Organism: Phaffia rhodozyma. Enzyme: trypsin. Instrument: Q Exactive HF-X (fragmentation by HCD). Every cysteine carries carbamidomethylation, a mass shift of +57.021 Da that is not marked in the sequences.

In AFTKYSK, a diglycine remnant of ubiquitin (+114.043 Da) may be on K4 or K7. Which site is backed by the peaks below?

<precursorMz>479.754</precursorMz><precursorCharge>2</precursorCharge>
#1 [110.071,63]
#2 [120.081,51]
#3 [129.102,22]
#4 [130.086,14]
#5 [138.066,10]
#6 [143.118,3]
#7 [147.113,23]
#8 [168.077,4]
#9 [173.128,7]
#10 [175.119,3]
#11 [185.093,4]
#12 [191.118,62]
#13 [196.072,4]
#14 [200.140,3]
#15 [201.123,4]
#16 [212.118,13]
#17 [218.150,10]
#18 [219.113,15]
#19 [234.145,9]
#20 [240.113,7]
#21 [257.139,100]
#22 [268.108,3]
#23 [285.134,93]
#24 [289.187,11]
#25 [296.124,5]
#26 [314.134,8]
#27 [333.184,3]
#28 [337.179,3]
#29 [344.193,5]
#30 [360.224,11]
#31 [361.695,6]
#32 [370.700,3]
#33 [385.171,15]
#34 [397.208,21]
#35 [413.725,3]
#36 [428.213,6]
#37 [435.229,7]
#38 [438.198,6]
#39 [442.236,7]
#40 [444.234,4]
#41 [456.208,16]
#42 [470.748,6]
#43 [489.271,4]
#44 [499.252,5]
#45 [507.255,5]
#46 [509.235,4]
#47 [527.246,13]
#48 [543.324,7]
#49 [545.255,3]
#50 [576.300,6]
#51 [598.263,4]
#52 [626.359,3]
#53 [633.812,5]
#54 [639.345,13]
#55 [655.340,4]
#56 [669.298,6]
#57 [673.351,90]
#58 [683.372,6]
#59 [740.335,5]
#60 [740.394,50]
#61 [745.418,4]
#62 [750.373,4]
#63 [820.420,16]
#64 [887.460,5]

With the modification on K4 there is a fit to y1 at 147.113, y2 at 234.145 and y3 at 397.208; with it on K7 there is not. Site assignment: K4 (AFTK(+114.04)YSK).

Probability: 0.99
Fragment annotation: imm(F) = 120.081, y1-H2O = 129.102, y1-NH3 = 130.086, y1 = 147.113, a2 = 191.118, b2 = 219.113, y2 = 234.145, y5-H2O++ = 361.695, y5++ = 370.700, y3 = 397.208, y6-H2O++ = 435.229, y6++ = 444.234, precursor-H2O++ = 470.748, int. TK(+114.04)Y = 507.255, y4 = 639.345, y5 = 740.394, y6 = 887.460
Another precursor seems to contribute: HFPSEAAAK, charge 2, m/z 479.24; its peaks: y2 = 218.150, b2 = 285.134, y3 = 289.187, y4 = 360.224, y6 = 576.300, b5 = 598.263, b6 = 669.298, y7 = 673.351, b7 = 740.335, y8 = 820.420